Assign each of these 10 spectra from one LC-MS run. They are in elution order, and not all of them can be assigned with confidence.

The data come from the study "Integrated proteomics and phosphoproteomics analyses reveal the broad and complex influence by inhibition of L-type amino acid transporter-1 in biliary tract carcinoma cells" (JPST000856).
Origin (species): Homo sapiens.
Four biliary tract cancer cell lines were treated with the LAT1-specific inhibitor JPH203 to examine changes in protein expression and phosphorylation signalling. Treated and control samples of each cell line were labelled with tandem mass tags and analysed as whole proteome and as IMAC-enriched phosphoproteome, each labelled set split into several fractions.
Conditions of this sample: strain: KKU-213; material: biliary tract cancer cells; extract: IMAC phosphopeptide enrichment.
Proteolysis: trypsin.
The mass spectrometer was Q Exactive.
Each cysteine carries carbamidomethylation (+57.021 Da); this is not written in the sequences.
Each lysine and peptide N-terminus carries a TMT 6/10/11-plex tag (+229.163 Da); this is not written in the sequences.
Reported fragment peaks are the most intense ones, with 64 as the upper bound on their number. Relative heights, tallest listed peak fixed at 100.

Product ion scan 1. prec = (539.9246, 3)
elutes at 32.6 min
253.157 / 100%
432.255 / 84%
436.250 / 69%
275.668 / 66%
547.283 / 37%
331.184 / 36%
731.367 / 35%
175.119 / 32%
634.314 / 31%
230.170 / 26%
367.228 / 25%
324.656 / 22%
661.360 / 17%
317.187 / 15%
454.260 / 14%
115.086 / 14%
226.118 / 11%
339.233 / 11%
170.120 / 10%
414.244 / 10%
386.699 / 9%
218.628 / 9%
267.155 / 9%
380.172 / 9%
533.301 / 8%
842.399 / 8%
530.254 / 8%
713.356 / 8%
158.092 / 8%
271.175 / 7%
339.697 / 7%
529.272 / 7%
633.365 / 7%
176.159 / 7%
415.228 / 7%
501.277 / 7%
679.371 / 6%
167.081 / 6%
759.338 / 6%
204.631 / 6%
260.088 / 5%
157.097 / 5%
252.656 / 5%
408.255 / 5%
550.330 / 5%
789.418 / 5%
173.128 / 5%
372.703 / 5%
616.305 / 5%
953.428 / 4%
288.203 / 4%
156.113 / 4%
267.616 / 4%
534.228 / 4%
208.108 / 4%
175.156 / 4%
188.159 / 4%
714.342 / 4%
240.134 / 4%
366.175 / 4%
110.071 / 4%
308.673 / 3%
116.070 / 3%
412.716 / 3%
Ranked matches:
1. HS(ph)PQQPSN(deam)GSLR (90%)
Cleavages seen: 9 of 11 | Species: Homo sapiens
Fragment ions: [(110.071, "imm. H"), (158.092, "y1-17"), (175.119, "y1"), (218.628, "b2-98(2+)"), (226.118, "int(PQ)"), (230.170, "tag ion"), (260.088, "int(SN(deam)G)"), (267.155, "b3-98(2+)"), (267.616, "b2(2+)"), (271.175, "y2-17"), (288.203, "y2"), (331.184, "b4-98(2+)"), (339.233, "a1"), (367.228, "b1"), (380.172, "b4(2+)"), (414.244, "y4-18"), (415.228, "y4-17"), (432.255, "y4"), (436.250, "b2-98"), (529.272, "y5-18"), (530.254, "y5-17"), (533.301, "b3-98"), (534.228, "b2"), (547.283, "y5"), (616.305, "y6-18"), (634.314, "y6"), (661.360, "b4-98"), (713.356, "y7-18"), (714.342, "y7-17"), (731.367, "y7"), (759.338, "b4"), (789.418, "b5-98"), (842.399, "y8-17")]

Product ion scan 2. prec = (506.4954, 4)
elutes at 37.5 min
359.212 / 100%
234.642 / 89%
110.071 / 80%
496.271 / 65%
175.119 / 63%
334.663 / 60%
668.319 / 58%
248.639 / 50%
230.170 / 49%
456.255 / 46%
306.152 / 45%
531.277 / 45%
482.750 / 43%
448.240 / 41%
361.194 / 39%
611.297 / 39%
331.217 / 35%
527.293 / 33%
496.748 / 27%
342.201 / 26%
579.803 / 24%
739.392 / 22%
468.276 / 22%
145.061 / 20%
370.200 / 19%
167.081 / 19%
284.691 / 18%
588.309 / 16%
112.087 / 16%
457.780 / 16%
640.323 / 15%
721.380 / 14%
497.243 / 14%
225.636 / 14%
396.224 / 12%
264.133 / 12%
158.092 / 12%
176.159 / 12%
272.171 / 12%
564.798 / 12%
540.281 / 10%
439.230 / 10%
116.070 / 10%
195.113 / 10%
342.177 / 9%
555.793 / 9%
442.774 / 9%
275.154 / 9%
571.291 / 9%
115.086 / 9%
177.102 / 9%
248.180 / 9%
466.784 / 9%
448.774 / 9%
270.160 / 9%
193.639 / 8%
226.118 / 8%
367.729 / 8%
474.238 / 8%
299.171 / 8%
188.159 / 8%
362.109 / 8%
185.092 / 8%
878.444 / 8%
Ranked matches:
1. EHN(deam)GVPPS(ph)PDRAPPSR (90%)
Cleavages seen: 9 of 15 | Species: Homo sapiens
Fragment ions: [(110.071, "imm. H"), (112.087, "imm. R-17"), (158.092, "y1-17"), (167.081, "int(PS-18)"), (175.119, "y1"), (185.092, "int(PS)"), (195.113, "int(PP)"), (230.170, "tag ion"), (248.639, "b2(2+)"), (306.152, "b3(2+)"), (331.217, "a1"), (334.663, "b4(2+)"), (342.177, "y3-17"), (342.201, "y6(2+)"), (359.212, "b1"), (362.109, "int(PPS(ph))"), (439.230, "y4-17"), (448.240, "y8(2+)"), (456.255, "y4"), (468.276, "a2"), (482.750, "y9-98(2+)"), (496.271, "b2"), (527.293, "y5"), (531.277, "y10-98(2+)"), (579.803, "y11-98(2+)"), (611.297, "b3"), (640.323, "a4"), (668.319, "b4"), (878.444, "y8-17")]

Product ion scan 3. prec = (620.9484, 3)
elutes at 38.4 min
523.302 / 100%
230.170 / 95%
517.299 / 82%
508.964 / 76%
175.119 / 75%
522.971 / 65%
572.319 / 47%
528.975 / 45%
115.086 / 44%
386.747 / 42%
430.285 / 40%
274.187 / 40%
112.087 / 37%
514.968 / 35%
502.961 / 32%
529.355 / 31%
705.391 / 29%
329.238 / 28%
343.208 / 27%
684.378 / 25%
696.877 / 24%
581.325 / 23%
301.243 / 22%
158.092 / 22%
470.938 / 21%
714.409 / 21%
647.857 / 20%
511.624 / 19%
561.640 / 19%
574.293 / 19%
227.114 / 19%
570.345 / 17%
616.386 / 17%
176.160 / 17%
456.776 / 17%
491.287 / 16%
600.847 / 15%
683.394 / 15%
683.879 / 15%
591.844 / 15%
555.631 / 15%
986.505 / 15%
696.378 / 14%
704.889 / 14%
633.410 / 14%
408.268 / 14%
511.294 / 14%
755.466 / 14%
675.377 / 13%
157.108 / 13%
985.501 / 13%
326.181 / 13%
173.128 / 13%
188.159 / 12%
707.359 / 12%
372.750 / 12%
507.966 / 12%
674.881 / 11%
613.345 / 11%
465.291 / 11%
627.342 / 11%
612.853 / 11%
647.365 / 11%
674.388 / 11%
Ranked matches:
1. VTVSRAS(ph)S(ph)SRS(ph)VR (45%)
2. VTVSRAS(ph)SS(ph)RS(ph)VR (40%)
3. VTVSRASS(ph)S(ph)RS(ph)VR (10%)
Species: Homo sapiens
Fragment ions (best match): [(112.087, "imm. R-17"), (157.108, "y1-18"), (158.092, "y1-17"), (175.119, "y1"), (230.170, "tag ion"), (274.187, "y2"), (301.243, "a1"), (329.238, "b1"), (343.208, "y3-98"), (386.747, "b5(2+)"), (430.285, "b2"), (456.776, "b7-98(2+)"), (529.355, "b3"), (616.386, "b4"), (755.466, "b5-17")]

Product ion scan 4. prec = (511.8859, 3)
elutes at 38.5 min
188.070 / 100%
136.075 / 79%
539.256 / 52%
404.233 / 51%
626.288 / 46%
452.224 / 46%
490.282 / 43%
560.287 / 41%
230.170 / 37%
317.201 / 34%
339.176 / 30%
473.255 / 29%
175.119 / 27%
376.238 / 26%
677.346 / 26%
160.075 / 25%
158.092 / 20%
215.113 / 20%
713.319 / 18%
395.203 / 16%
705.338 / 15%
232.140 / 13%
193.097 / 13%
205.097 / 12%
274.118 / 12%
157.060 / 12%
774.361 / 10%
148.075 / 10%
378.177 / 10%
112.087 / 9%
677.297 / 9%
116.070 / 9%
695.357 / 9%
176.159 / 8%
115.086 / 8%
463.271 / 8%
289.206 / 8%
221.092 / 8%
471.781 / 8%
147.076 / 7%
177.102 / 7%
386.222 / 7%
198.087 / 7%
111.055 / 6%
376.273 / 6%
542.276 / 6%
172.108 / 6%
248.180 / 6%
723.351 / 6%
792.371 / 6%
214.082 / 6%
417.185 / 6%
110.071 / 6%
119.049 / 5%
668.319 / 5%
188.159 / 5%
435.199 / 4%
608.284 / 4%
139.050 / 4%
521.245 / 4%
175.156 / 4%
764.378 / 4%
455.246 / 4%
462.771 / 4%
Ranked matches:
1. SSS(ph)SYSSSGYGR (50%)
2. SSSS(ph)YSSSGYGR (40%)
Species: Homo sapiens
Fragment ions (best match): [(112.087, "imm. R-17"), (136.075, "imm. Y"), (158.092, "y1-17"), (175.119, "y1"), (193.097, "int(GY-28)"), (215.113, "y2-17"), (221.092, "int(GY)"), (230.170, "tag ion"), (232.140, "y2"), (289.206, "a1"), (317.201, "b1"), (376.238, "a2"), (378.177, "y3-17"), (386.222, "b2-18"), (395.203, "y3"), (404.233, "b2"), (435.199, "y4-17"), (452.224, "y4"), (473.255, "b3-98"), (521.245, "y5-18"), (539.256, "y5"), (560.287, "b4-98"), (608.284, "y6-18"), (626.288, "y6"), (713.319, "y7"), (723.351, "b5-98")]

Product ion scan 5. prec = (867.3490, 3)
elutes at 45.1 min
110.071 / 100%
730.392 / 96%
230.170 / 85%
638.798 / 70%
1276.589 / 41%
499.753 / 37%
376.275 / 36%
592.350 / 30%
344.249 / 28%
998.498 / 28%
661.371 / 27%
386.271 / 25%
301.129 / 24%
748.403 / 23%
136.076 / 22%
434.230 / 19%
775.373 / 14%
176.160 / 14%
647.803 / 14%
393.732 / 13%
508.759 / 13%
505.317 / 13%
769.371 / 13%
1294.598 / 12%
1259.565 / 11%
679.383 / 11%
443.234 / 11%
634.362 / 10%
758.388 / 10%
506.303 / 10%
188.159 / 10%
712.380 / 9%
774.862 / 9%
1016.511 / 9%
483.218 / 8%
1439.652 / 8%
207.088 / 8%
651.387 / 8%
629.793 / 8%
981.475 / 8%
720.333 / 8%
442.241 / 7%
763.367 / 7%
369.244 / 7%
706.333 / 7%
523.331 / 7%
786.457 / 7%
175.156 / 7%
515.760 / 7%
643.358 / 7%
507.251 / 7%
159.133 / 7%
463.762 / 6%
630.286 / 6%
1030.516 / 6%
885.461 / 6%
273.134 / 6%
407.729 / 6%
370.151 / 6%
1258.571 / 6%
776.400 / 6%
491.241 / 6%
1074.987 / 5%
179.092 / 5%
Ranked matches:
1. RHQYS(ph)DYDY(ph)HS(ph)SSEK (50%)
2. RHQYS(ph)DYDY(ph)HSS(ph)SEK (25%)
3. RHQYS(ph)DYDYHS(ph)S(ph)SEK (20%)
Species: Homo sapiens
Fragment ions (best match): [(110.071, "imm. H"), (136.076, "imm. Y"), (230.170, "tag ion"), (376.275, "y1"), (386.271, "b1"), (407.729, "b4(2+)"), (442.241, "b5-98(2+)"), (443.234, "y6-98(2+)"), (483.218, "y6-18(2+)"), (499.753, "b6-98(2+)"), (505.317, "y2"), (506.303, "b2-17"), (523.331, "b2"), (592.350, "y3"), (634.362, "b3-17"), (638.798, "b8-98(2+)"), (651.387, "b3"), (661.371, "y4-18"), (679.383, "y4"), (748.403, "y5-98"), (885.461, "y6-98"), (998.498, "b6-98"), (1276.589, "b8-98")]

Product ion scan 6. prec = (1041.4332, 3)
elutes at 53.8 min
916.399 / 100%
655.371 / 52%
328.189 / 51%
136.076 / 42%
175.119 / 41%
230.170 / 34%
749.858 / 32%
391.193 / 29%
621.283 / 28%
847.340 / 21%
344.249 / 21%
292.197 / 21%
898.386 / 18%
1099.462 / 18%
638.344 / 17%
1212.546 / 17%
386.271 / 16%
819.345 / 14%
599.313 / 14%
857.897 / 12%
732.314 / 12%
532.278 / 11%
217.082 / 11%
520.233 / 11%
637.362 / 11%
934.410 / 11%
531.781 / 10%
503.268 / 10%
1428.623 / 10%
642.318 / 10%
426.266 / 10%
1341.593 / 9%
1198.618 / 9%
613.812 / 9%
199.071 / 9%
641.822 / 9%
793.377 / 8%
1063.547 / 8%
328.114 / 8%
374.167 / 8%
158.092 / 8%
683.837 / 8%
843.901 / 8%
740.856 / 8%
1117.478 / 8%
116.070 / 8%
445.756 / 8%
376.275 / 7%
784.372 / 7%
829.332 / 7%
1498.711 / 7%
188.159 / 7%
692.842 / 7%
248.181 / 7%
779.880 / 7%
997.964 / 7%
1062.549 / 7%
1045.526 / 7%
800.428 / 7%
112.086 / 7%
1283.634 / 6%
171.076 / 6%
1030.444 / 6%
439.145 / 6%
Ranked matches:
1. RGPN(deam)YTSGYGTNS(ph)ELS(ph)NPSETESER (90%)
Cleavages seen: 10 of 24 | Species: Homo sapiens
Fragment ions: [(112.086, "imm. R-17"), (136.076, "imm. Y"), (158.092, "y1-17"), (175.119, "y1"), (199.071, "int(SE-18)"), (217.082, "int(SE)"), (230.170, "tag ion"), (328.189, "b4(2+)"), (374.167, "y3-17"), (386.271, "b1"), (391.193, "y3"), (426.266, "b2-17"), (520.233, "y4"), (621.283, "y5"), (637.362, "b4-18"), (638.344, "b4-17"), (642.318, "b10(2+)"), (655.371, "b4"), (683.837, "b11-18(2+)"), (692.842, "b11(2+)"), (732.314, "y6-18"), (740.856, "b12-18(2+)"), (749.858, "b12(2+)"), (784.372, "b13-98(2+)"), (800.428, "b5-18"), (819.345, "y7-18"), (916.399, "y8-18"), (934.410, "y8"), (1030.444, "y9-18"), (1045.526, "b8-18"), (1117.478, "y10-98"), (1498.711, "b12")]

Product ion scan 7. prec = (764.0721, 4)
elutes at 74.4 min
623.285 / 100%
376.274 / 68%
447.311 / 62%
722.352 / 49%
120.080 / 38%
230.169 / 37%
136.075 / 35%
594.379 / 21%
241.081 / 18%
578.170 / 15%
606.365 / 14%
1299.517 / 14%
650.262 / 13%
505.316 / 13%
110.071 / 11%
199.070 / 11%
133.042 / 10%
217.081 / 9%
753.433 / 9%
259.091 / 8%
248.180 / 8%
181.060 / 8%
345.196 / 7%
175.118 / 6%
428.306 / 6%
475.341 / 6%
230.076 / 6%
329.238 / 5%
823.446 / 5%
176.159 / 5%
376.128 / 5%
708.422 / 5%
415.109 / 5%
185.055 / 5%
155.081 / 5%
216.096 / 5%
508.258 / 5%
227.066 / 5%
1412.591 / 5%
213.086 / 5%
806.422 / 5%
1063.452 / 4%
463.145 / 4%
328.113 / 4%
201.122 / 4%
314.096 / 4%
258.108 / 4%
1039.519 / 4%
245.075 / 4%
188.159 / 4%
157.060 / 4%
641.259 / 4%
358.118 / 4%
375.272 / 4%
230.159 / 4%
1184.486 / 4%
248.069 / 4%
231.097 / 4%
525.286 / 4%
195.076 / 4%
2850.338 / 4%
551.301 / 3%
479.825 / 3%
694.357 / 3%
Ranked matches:
1. DYDVYSDNDICS(ph)QESEDNFAK picked at isotope +1 (50%)
2. DYDVYS(ph)DNDICSQESEDNFAK picked at isotope +1 (15%)
3. DYDVY(ph)SDNDICSQESEDNFAK picked at isotope +1 (15%)
4. DYDVY(ph)SDN(deam)DICSQESEDNFAK (10%)
Species: Homo sapiens
Fragment ions (best match): [(120.080, "imm. F"), (133.042, "imm. C(cam)"), (136.075, "imm. Y"), (199.070, "int(ES-18)"), (217.081, "int(ES)"), (227.066, "int(ED-18)"), (230.076, "int(DN)"), (230.169, "tag ion"), (245.075, "int(ED)"), (258.108, "int(QE)"), (345.196, "b1"), (376.274, "y1"), (447.311, "y2"), (508.258, "b2"), (594.379, "y3"), (623.285, "b3"), (694.357, "a4"), (708.422, "y4"), (722.352, "b4"), (806.422, "y5-17"), (823.446, "y5"), (1039.519, "y7"), (1184.486, "b8-17"), (1299.517, "b9-17"), (1412.591, "b10-17")]

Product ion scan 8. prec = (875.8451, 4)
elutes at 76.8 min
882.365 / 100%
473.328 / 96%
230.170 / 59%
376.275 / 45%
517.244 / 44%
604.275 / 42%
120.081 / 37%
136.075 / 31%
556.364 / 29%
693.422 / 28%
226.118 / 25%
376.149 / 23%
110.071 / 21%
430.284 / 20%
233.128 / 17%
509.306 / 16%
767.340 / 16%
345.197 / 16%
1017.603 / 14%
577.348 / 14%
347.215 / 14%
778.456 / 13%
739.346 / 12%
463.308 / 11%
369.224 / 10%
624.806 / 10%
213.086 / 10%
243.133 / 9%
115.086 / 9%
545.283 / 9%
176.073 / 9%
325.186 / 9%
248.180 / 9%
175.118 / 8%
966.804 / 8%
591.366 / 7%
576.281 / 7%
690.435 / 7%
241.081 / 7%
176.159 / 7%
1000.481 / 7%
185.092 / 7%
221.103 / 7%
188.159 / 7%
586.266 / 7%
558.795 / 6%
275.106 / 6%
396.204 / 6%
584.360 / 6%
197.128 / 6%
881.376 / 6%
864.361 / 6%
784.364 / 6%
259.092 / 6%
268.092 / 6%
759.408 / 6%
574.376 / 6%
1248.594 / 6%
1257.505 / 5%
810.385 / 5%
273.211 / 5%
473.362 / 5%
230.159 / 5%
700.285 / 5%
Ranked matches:
1. DGDSYDPYDFS(ph)DT(ph)EEEMPQVHT(ph)PK (70%)
2. none of these (30%)
Fragment ions: [(110.071, "imm. H"), (120.081, "imm. F"), (136.075, "imm. Y"), (185.092, "int(DP-28)"), (213.086, "int(DP)"), (226.118, "int(PQ)"), (230.170, "tag ion"), (241.081, "int(EE-18)"), (259.092, "int(EE)"), (325.186, "int(PQV)"), (345.197, "b1"), (347.215, "y4-98(2+)"), (376.149, "int(YDP)"), (376.275, "y1"), (396.204, "y4(2+)"), (473.328, "y2"), (509.306, "y7-98(2+)"), (517.244, "b3"), (556.364, "y3-98"), (576.281, "a4"), (586.266, "b4-18"), (604.275, "b4"), (693.422, "y4-98"), (739.346, "a5"), (767.340, "b5"), (864.361, "b6-18"), (882.365, "b6"), (1017.603, "y7-98"), (1257.505, "b9")]

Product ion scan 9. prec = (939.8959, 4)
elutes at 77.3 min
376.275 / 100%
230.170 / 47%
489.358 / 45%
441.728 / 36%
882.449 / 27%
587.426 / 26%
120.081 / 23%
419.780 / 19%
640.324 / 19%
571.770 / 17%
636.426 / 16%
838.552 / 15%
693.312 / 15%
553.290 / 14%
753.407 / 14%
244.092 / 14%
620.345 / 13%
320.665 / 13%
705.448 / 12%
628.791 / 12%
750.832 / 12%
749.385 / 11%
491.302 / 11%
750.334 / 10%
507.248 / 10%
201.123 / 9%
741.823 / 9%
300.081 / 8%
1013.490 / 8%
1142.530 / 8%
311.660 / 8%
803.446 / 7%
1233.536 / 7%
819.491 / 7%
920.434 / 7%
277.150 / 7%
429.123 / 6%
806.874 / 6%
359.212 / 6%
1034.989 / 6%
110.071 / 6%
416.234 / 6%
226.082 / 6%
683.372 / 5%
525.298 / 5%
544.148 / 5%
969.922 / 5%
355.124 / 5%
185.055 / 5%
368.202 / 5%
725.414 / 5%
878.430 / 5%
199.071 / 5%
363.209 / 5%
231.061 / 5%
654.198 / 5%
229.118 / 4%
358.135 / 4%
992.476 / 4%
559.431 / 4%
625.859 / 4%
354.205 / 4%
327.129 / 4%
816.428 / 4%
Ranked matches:
1. EGHSLEMENENLVEN(deam)GADS(ph)DEDDNS(ph)FLK (60%)
2. EGHSLEMENENLVENGADS(ph)DEDDNS(ph)FLK picked at isotope +1 (30%)
Species: Homo sapiens
Fragment ions (best match): [(110.071, "imm. H"), (120.081, "imm. F"), (201.123, "int(SL)"), (226.082, "int(EN-18)"), (229.118, "int(VE)"), (230.170, "tag ion"), (231.061, "int(DD)"), (244.092, "int(EN)"), (277.150, "b3(2+)"), (311.660, "b4-18(2+)"), (320.665, "b4(2+)"), (358.135, "int(NEN)"), (359.212, "b1"), (368.202, "b5-18(2+)"), (376.275, "y1"), (416.234, "b2"), (441.728, "b6(2+)"), (489.358, "y2"), (507.248, "b7(2+)"), (525.298, "a3"), (553.290, "b3"), (571.770, "b8(2+)"), (628.791, "b9(2+)"), (636.426, "y3"), (640.324, "b4"), (693.312, "b10(2+)"), (705.448, "y4-98"), (725.414, "a5"), (741.823, "b11-17(2+)"), (750.334, "b11(2+)"), (750.832, "b11(2+)+i"), (753.407, "b5"), (806.874, "b12(2+)"), (819.491, "y5-98"), (882.449, "b6"), (969.922, "b15-17(2+)"), (1013.490, "b7"), (1142.530, "b8")]

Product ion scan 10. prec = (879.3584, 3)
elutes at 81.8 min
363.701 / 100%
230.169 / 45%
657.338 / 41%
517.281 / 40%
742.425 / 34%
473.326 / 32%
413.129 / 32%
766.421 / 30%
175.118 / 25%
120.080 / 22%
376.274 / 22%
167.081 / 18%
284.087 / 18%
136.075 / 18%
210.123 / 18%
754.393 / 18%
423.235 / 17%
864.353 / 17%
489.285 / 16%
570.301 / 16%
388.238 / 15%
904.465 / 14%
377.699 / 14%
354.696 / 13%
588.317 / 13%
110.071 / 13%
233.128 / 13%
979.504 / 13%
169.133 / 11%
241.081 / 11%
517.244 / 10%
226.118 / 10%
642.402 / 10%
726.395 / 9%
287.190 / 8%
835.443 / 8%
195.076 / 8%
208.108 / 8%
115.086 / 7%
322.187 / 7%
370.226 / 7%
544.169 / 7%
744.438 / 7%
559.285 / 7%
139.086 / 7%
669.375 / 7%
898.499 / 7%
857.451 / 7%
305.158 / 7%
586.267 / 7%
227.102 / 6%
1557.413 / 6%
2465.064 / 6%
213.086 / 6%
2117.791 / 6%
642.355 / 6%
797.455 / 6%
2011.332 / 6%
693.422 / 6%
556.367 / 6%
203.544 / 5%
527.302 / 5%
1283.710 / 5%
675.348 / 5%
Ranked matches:
1. GTEAS(ph)PPQNNSGSS(ph)S(ph)PVFTFR (30%)
2. GTEAS(ph)PPQNNS(ph)GSSS(ph)PVFTFR (30%)
3. GTEAS(ph)PPQNNSGS(ph)SS(ph)PVFTFR (25%)
4. none of these (15%)
Species: Homo sapiens
Fragment ions (best match): [(120.080, "imm. F"), (175.118, "y1"), (230.169, "tag ion"), (287.190, "b1"), (305.158, "y2-17"), (322.187, "y2"), (370.226, "b2-18"), (388.238, "b2"), (423.235, "y3"), (489.285, "a3"), (517.281, "b3"), (570.301, "y4"), (588.317, "b4"), (657.338, "b5-98"), (669.375, "y5"), (754.393, "b6-98"), (766.421, "y6"), (835.443, "y7-98"), (979.504, "b8-98")]